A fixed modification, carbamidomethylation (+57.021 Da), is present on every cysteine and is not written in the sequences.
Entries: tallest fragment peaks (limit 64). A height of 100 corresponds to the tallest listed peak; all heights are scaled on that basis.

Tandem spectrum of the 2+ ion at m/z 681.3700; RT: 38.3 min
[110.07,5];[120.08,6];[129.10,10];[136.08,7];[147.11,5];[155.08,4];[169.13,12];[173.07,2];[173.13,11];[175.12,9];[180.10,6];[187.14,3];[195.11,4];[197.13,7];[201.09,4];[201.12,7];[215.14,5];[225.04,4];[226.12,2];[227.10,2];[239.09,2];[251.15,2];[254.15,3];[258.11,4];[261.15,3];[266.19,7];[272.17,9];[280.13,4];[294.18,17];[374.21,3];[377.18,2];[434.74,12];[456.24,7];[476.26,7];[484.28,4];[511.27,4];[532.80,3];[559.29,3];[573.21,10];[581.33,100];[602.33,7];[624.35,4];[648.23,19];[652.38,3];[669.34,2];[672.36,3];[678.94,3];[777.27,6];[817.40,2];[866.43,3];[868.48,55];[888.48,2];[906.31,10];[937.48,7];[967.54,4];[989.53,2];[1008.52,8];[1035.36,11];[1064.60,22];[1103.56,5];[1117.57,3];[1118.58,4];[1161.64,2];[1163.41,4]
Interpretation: EAPPVPFLHAQR, probability 99%
Mods: none; Molecular formula: C63H96N18O16; Error: +0.2 ppm; Intensity explained: 56%; From protein: GPI-anchor transamidase component PIGT (PIGT, Q969N2); Organism: Homo sapiens; Observed mass: 1360.725 Da; Residues the ladder does not order: E1-A2, P6-F7, A10-Q11
Explained peaks:
175.12 → y(1)
374.21 → y(3)
511.27 → y(4)
624.35 → y(5)
868.48 → y(7)
434.74 → y(7)++
967.54 → y(8)
484.28 → y(8)++
1064.60 → y(9)
532.80 → y(9)++
1161.64 → y(10)
581.33 → y(10)++
201.09 → b(2)
280.13 → b(3)-H2O
377.18 → b(4)-H2O
672.36 → precursor-H2O++
169.13 → int. PV-CO
195.11 → int. PP
197.13 → int. PV
251.15 → int. LH
294.18 → int. PPV
110.07 → Imm-H
120.08 → Imm-F

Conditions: Taxon: Homo sapiens. Precursor fragmentation: HCD.